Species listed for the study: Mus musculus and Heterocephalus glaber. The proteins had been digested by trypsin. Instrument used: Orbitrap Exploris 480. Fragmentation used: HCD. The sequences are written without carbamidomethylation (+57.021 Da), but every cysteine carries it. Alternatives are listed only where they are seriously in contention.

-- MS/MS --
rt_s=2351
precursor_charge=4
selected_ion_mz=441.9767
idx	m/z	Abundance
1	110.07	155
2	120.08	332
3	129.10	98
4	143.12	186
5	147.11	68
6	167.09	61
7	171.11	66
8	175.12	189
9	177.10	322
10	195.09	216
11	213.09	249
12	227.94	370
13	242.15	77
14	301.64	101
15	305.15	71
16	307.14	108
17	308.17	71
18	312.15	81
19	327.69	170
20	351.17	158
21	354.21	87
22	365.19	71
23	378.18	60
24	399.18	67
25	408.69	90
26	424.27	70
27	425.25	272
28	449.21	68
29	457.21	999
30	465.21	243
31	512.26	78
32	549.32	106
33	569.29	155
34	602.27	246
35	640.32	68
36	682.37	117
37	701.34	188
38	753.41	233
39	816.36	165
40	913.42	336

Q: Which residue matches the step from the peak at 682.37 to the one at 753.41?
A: The separation is 71.04, consistent with alanine (A) at residue mass 71.04.

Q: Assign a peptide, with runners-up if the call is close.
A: GFGHIGIAVPDVHSACK
ID confidence: high
Also possible: none

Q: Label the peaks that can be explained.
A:
110.07 Imm-H
120.08 Imm-F
129.10 y1-H2O
143.12 internal-IG-CO
147.11 y1
167.09 internal-GH-CO
171.11 internal-IG
177.10 a2
195.09 internal-GH
213.09 internal-PD
242.15 internal-GIA
301.64 y5++
305.15 y8+++
307.14 y2
308.17 internal-GHI
312.15 internal-VPD
351.17 y6++
365.19 internal-GHIG
378.18 y3
399.18 b4
408.69 y7++
449.21 internal-PDVH
457.21 y8++
465.21 y4
512.26 b5
569.29 b6
602.27 y5
682.37 b7
701.34 y6
753.41 b8
816.36 y7
913.42 y8

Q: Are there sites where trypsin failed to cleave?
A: None present.

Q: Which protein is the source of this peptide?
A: Lactoylglutathione lyase (Glo1, G5B9F4, Heterocephalus glaber), residues 124 to 140.

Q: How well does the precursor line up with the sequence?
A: The m/z calculates to 441.9767, so the error is 0.0 ppm.

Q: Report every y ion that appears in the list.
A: y1, y2, y3, y4, y5, y6, y7 and y8.